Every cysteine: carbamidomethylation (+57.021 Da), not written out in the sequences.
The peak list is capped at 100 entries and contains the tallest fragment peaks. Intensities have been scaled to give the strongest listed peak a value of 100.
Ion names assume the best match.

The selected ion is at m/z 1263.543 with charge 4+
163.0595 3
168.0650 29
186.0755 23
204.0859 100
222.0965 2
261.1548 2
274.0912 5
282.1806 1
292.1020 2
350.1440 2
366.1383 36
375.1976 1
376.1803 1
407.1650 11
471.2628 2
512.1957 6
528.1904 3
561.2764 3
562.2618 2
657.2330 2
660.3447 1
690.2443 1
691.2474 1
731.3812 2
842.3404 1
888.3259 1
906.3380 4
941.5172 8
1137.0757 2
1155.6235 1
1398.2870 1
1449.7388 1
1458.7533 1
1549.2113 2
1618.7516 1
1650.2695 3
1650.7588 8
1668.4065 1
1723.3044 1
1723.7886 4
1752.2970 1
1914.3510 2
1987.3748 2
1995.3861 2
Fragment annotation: no assignments
Shortlist: unassigned

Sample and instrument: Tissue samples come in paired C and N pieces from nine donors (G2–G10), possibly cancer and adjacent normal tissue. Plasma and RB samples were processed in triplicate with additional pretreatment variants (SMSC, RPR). The proteins were cleaved with trypsin. The peptide ions were fragmented by HCD.